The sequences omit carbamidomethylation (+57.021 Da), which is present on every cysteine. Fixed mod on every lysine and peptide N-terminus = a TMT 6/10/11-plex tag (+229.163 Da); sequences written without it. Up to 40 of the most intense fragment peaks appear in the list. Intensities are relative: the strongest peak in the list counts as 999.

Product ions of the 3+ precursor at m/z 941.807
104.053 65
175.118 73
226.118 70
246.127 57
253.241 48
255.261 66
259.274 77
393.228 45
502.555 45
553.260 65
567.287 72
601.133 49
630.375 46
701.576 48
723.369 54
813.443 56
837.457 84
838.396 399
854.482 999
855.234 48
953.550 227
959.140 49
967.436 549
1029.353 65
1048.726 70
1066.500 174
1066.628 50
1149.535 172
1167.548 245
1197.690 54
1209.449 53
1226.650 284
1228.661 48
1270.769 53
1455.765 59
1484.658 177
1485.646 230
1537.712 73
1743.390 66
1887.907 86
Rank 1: YCLGDEVTMADLCLVPQVGNAIR
Certainty: secure, 99%
Mods: only the fixed ones | Chemical formula: C118[13C]4H200N31[15N]O38S3 | Theoretical neutral mass: 2822.3968 Da | Share of listed intensity explained: 72% | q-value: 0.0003 | Neutral mass: 2822.399 Da | Residues whose order the peaks leave open: L3-G4, M9-D11, P16-I22
Interpreted peaks:
175.118	y1
854.482	y8
953.550	y9
1066.628	y10
1226.650	y11
393.228	b1
553.260	b2
723.369	b4
838.396	b5
967.436	b6
1066.500	b7
1167.548	b8
1484.658	b11
837.457	y8-NH3
1149.535	b8-H2O
226.118	int PQ
567.287	int PQVGNA
104.053	imm(M)

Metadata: Organism: Mytilus galloprovincialis. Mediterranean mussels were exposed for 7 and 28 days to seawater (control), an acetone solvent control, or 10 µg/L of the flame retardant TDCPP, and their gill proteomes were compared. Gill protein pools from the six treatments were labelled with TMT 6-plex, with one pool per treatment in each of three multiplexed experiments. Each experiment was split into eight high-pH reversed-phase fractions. Sample conditions: run type: fraction series; material: gills; mixed conditions: control, solvent control (acetone) and TDCPP 10 µg/L at 7 and 28 days; extract: high pH reversed-phase peptide fraction; fraction: fraction 5. Proteins were proteolysed with trypsin. Which instrument? LTQ Orbitrap Elite.